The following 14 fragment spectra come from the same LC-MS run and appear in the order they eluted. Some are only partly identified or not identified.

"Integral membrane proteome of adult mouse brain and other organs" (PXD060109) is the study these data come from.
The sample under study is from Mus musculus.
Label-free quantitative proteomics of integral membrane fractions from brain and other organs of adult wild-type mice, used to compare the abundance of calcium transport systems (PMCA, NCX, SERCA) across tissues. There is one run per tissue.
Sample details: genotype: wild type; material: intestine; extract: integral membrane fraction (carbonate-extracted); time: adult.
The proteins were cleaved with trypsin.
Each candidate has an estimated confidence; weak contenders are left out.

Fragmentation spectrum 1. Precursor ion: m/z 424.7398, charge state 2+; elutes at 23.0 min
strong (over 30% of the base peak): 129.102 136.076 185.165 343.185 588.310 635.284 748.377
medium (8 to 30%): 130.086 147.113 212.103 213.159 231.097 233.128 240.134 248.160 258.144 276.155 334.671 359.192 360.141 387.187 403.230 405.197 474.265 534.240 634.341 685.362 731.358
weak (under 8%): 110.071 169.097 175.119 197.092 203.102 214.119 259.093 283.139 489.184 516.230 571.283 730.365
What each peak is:
147.11	y1 +K
248.16	y2 +T
387.19	b4
129.10	y1-H2O
130.09	y1-NH3
359.19	a4
Matches:
#1 [+27.9949]-LASSLTTK | 0.35

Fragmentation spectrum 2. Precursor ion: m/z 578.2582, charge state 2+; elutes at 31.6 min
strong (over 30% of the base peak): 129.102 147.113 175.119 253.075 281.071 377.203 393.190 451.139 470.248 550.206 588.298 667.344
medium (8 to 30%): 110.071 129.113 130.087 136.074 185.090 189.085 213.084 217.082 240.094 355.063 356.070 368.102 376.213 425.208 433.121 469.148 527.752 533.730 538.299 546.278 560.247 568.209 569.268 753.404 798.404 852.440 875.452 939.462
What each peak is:
147.11	y1 +K
376.21	y3 +TQ
588.30	y5 +PD
875.45	y8 +STV
281.07	b2 +C[+39.9949]H
368.10	b3 +S
469.15	b4 +T
568.21	b5 +V
129.10	y1-H2O
130.09	y1-NH3
451.14	b4-H2O
550.21	b5-H2O
253.08	a2
110.07	imm(H)
Matches:
#1 C[+39.9949]HSTVPDTQK | 0.75

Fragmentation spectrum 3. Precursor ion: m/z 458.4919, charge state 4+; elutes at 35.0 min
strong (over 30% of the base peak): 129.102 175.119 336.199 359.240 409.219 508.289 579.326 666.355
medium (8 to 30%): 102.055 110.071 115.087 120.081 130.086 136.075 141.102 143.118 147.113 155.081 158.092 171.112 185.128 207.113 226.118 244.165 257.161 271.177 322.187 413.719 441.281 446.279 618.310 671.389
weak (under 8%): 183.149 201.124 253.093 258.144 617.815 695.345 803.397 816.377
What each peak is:
175.12	y1 +R
322.19	y2 +F
409.22	y3 +S
508.29	y4 +V
579.33	y5 +A
666.36	y6 +S
695.35	b6
158.09	y1-NH3
141.10	b3-H2O²⁺
617.82	b12-H2O²⁺
618.31	b12-NH3²⁺
143.12	VA-CO internal
155.08	PG internal
171.11	VA internal
258.14	SAV internal
110.07	imm(H)
120.08	imm(F)
Matches:
#1 KVAH[+57.0215]SDKPGSTSAVSFR | 0.30

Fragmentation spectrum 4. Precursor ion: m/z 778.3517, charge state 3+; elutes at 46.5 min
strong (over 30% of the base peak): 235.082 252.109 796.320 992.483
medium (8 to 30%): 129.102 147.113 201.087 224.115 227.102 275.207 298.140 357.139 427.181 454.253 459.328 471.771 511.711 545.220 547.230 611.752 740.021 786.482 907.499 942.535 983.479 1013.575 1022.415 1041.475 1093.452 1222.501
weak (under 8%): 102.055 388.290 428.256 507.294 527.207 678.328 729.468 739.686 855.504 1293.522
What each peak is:
147.11	y1 +K
275.21	y2 +K
388.29	y3 +L
459.33	y4 +A
729.47	y8
786.48	y9 +G
1041.48	y22²⁺
252.11	b2 +NH
796.32	b8
1022.42	b10 +PE
511.71	b10²⁺
1093.45	b11 +A
547.23	b11²⁺
1222.50	b12 +E
611.75	b12²⁺
1293.52	b13 +A
129.10	y1-H2O
855.50	y10-H3PO4
428.26	y10-H3PO4²⁺
942.54	y11-H3PO4
471.77	y11-H3PO4²⁺
1013.58	y12-H3PO4
507.29	y12-H3PO4²⁺
992.48	y22-H3PO4²⁺
235.08	b2-NH3
224.12	a2
201.09	EA internal
227.10	PE internal
298.14	PEA internal
357.14	PGSD internal
427.18	PEAE internal
545.22	PGSDTS internal
102.06	imm(E)
Matches:
#1 NHPGSDTSPEAEASS[+79.9663]GGGGVALKK | 0.95
From protein: Large neutral amino acids transporter small subunit 2 (Slc7a8, Q9QXW9)

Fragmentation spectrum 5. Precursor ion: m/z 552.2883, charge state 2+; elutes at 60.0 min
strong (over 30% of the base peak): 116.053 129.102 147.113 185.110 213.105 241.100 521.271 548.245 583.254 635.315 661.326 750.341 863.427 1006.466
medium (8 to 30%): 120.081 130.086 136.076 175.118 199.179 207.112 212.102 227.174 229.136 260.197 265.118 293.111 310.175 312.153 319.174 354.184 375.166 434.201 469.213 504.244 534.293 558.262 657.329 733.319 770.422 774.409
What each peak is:
175.12	y1 +R
319.17	y3 +GS
434.20	y4 +N[+0.9840]
548.25	y5 +N
661.33	y6 +I
774.41	y7 +L
312.15	b3-H2O
Matches:
#1 ESILINN[+0.9840]GSR | 0.90
From protein: Transmembrane protein 120A (Tmem120a, Q8C1E7)

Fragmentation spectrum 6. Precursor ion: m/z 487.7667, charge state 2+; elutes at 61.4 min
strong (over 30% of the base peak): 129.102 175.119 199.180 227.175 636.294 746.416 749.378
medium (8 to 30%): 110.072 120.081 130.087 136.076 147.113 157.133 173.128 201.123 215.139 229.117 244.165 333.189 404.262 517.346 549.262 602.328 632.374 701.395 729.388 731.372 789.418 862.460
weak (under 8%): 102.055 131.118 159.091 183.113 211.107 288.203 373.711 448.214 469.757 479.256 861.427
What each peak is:
175.12	y1 +R
404.26	y3 +TK
517.35	y4 +I
632.37	y5 +D
746.42	y6 +N
373.71	y6²⁺
229.12	b2 +[+27.9949]-SL
729.39	y6-NH3
211.11	b2-H2O
201.12	a2
479.26	precursor-NH3²⁺
Matches:
#1 [+27.9949]-SLNDITKR | 0.50
#2 S[+27.9949]LNDITKR | 0.35
From protein: ATP synthase peripheral stalk subunit OSCP, mitochondrial (Atp5po, Q9DB20)

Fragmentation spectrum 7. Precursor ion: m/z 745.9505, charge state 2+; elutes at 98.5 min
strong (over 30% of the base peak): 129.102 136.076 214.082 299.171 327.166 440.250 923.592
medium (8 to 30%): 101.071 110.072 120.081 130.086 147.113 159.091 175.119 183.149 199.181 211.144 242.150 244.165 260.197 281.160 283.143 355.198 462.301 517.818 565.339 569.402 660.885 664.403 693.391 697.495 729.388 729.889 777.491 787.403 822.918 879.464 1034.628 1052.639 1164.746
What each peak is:
147.11	y1 +K
260.20	y2 +L
569.40	y5 +PIV
697.50	y6 +K
923.59	y8 +PE
462.30	y8²⁺
214.08	b2 +[+27.9949]-QG
327.17	b3 +L
440.25	b4 +L
129.10	y1-H2O
130.09	y1-NH3
1034.63	y9-NH3
517.82	y9-NH3²⁺
299.17	a3
183.15	PI-CO internal
211.14	PI internal
242.15	LQ internal
355.20	PEK internal
664.40	PEKPIV internal
101.07	imm(Q)
Matches:
#1 [+27.9949]-QGLLQPEKPIVLK | 0.80
#2 [+27.9949]-QGILQPEKPIVLK | 0.05

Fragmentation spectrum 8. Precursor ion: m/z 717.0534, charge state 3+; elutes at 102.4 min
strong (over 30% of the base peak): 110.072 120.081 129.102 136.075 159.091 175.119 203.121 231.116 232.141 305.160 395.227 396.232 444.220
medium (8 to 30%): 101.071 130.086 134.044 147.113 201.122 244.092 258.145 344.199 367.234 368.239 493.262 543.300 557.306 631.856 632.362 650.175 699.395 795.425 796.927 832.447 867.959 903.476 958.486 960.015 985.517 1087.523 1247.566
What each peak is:
147.11	y1 +K
796.93	y14²⁺
832.45	y15²⁺ +A
867.96	y16²⁺ +A
903.48	y17²⁺ +A
960.02	y18²⁺ +L
231.12	b2 +MV
344.20	b3 +L
557.31	b6 +AAA
129.10	y1-H2O
130.09	y1-NH3
258.15	y2-NH3
203.12	a2
101.07	imm(Q)
110.07	imm(H)
Matches:
#1 MVLAAAGGVEH[+57.0215]QQLLDLAQK | 0.30

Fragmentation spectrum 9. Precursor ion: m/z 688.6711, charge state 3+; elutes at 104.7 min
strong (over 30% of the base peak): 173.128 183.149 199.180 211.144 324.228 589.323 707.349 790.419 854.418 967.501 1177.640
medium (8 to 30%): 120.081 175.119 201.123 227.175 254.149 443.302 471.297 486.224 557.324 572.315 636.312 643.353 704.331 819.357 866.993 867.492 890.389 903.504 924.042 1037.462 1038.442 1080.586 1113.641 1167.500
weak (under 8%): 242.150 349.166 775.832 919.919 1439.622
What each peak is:
175.12	y1 +R
349.17	y2 +C[+71.0371]
486.22	y3 +H
704.33	y5 +AF
819.36	y6 +D
890.39	y7 +A
1037.46	y8 +F
227.18	b2 +II
199.18	a2
120.08	imm(F)
Matches:
#1 IIGTLQNSAEFADAFHC[+71.0371]R | 0.40

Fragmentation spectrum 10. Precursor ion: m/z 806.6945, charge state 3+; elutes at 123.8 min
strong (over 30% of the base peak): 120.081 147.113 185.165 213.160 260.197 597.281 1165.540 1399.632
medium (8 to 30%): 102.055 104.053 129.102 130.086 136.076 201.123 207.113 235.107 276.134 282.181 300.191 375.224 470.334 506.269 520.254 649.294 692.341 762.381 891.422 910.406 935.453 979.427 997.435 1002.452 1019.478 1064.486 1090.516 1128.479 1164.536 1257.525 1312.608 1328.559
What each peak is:
147.11	y1 +K
520.25	y4 +NQM
649.29	y5 +E
762.38	y6 +L
891.42	y7 +E
1019.48	y8 +Q
1090.52	y9 +A
597.28	b5
910.41	b8 +PSE
997.44	b9 +S
1128.48	b10 +M
1257.53	b11 +E
1328.56	b12 +A
129.10	y1-H2O
130.09	y1-NH3
1002.45	y8-NH3
979.43	b9-H2O
102.06	imm(E)
104.05	imm(M)
Matches:
#1 C[+39.9949]RPSLPSESMEAAQELENQMK | 0.70

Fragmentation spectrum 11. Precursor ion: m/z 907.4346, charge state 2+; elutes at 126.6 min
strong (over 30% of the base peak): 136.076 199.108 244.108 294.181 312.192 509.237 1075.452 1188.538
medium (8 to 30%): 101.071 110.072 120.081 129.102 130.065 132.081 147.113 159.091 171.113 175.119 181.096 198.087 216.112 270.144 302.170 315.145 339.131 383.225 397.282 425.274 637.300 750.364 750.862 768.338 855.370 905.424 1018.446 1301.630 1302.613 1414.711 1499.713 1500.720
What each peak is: no ion series assigned
Matches: no peptide assigned

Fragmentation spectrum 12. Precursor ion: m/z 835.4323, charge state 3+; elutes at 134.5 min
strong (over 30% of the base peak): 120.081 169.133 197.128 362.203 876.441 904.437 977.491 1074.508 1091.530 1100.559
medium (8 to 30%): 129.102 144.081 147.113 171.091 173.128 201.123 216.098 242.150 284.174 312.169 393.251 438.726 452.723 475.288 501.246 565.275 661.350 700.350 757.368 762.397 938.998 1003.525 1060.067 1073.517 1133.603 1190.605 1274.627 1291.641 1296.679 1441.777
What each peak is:
147.11	y1 +K
362.20	y3 +SQ
475.29	y4 +I
661.35	y6 +GE
762.40	y7 +T
876.44	y8 +N
438.73	y8²⁺
977.49	y9 +T
1091.53	y10 +N
1190.61	y11 +V
1291.64	y12 +T
700.35	b5
757.37	b6 +G
904.44	b7 +F
1100.56	b9 +PV
129.10	y1-H2O
1073.52	y10-H2O
1074.51	y10-NH3
1274.63	y12-NH3
1296.68	b11-H2O
169.13	PV-CO internal
173.13	TV-CO internal
197.13	PV internal
201.12	TV internal
216.10	NT internal
242.15	LQ internal
120.08	imm(F)
Matches:
#1 [+27.9949]-WILQMGFPVITVNTNTGEISQK | 0.80

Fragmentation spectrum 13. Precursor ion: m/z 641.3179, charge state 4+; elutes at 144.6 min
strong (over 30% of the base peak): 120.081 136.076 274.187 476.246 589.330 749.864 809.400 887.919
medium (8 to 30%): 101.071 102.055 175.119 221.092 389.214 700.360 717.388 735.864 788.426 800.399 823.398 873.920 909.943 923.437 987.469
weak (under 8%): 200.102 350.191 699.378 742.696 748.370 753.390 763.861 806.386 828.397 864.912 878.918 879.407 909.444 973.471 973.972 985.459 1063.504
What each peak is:
175.12	y1 +R
274.19	y2 +V
389.21	y3 +D
476.25	y4 +S
589.33	y5 +L
717.39	y6 +Q
788.43	y7 +A
221.09	b2 +YG
699.38	y6-H2O
700.36	y6-NH3
350.19	y6-H2O²⁺
200.10	AQ internal
101.07	imm(Q)
120.08	imm(F)
136.08	imm(Y)
Matches:
#1 YGVQLSQIQSVISGFEAQLSDVR with a calcium ion in place of two protons (+37.947 Da); the site is not settled | 0.40

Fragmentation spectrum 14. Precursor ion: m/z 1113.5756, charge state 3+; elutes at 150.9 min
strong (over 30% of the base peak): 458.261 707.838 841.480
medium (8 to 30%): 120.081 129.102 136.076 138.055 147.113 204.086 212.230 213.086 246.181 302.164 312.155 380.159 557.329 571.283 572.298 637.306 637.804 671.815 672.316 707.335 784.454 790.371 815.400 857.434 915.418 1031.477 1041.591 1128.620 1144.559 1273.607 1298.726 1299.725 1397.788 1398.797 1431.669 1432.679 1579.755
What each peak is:
147.11	y1 +K
246.18	y2 +V
458.26	y4 +PD
557.33	y5 +V
784.45	y7 +VQ
841.48	y8 +G
1041.59	y10 +SL
1128.62	y11 +S
1298.73	y13 +GL
1397.79	y14 +V
571.28	b5
815.40	b7 +PF
1031.48	b9 +TD
1144.56	b10 +L
1273.61	b11 +E
637.31	b11²⁺
1431.67	b13 +SA
129.10	y1-H2O
671.82	b12-H2O²⁺
672.32	b12-NH3²⁺
707.34	b13-H2O²⁺
213.09	PD internal
312.16	VPD internal
120.08	imm(F)
136.08	imm(Y)
637.80	b11²⁺ iso1
707.84	b13-H2O²⁺ iso1
1299.73	y13 iso1
1398.80	y14 iso1
1432.68	b13 iso1
Matches:
#1 [+27.9949]-ASLDRPFTDLESAFYSIVGLSSLGVQVPDVK | 0.55
#2 AS[+27.9949]LDRPFTDLESAFYSIVGLSSLGVQVPDVK | 0.30
From protein: Dolichyl-diphosphooligosaccharide--protein glycosyltransferase subunit 2 (Rpn2, Q9DBG6)